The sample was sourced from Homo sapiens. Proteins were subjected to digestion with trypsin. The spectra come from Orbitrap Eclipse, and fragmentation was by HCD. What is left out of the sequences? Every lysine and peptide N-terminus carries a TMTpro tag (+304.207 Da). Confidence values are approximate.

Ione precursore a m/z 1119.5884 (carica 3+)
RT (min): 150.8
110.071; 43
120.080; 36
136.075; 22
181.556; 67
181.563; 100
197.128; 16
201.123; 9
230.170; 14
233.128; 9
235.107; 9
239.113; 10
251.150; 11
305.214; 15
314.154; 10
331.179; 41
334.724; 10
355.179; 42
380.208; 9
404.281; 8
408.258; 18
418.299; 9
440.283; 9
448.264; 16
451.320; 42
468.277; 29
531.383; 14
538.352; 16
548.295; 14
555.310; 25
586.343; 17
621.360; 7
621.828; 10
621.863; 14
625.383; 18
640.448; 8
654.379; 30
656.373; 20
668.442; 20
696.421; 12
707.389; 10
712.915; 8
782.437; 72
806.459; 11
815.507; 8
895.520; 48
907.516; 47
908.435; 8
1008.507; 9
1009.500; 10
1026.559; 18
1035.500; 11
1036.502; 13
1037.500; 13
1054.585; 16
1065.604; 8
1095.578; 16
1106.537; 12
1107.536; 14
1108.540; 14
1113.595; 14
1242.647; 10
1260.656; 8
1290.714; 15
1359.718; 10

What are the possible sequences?
YSVQLMSFVYNLSDTHLFPNASSK (0.99)

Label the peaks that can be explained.
| m/z | ion |
|---|---|
| 110.071 | imm(H) |
| 120.080 | imm(F) |
| 136.075 | imm(Y) |
| 201.123 | internal LS |
| 235.107 | internal SF |
| 239.113 | internal TH |
| 251.150 | internal HL |
| 305.214 | whole tag |
| 440.283 | a1 |
| 451.320 | y1 |
| 468.277 | b1 |
| 538.352 | y2 |
| 555.310 | b2 |
| 625.383 | y3 |
| 654.379 | b3 |
| 696.421 | y4 |
| 782.437 | b4 |
| 895.520 | b5 |
| 907.516 | y6 |
| 1026.559 | b6 |
| 1054.585 | y7 |
| 1095.578 | b7-H2O |
| 1113.595 | b7 |
| 1242.647 | b8-H2O |
| 1260.656 | b8 |
| 1359.718 | b9 |

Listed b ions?
b1, b2, b3, b4, b5, b6, b7, b8 and b9.

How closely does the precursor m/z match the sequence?
We calculate m/z 1119.5875, so the error is +0.8 ppm.